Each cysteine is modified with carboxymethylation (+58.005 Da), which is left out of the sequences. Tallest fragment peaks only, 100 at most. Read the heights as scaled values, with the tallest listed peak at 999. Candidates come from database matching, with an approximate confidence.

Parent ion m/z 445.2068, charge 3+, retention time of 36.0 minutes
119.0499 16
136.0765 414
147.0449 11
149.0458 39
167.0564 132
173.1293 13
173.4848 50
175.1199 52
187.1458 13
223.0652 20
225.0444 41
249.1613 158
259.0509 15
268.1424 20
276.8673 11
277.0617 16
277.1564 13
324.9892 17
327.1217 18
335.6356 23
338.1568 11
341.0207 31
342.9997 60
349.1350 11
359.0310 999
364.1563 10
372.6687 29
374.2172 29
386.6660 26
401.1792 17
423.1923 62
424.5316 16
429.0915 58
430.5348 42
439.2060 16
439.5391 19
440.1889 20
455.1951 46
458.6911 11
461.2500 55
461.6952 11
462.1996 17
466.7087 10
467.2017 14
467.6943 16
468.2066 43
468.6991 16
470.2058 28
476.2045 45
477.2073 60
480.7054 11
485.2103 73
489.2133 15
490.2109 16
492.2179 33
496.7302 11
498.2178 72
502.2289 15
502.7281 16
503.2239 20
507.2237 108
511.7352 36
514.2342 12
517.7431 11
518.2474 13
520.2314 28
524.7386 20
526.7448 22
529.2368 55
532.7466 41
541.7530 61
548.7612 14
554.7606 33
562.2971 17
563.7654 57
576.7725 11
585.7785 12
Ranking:
* YITLENTSAQR with a calcium ion in place of two protons (+37.947 Da); the site is not settled (55%)
Peaks accounted for: 136.0765 is imm(Y); 175.1199 is y1; 249.1613 is a2; 277.1564 is b2; 374.2172 is y3; 439.2060 is p-H2O^3; 439.5391 is p-NH3^3; 461.2500 is y4; 520.2314 is y9-H2O^2; 529.2368 is y9^2; 562.2971 is y5; 576.7725 is y10-H2O^2; 585.7785 is y10^2

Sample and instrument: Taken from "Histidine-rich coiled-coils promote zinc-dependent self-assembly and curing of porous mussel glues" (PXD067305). The sample material stems from Mytilus edulis. Protein cleavage by trypsin. Acquisition instrument: Orbitrap Fusion.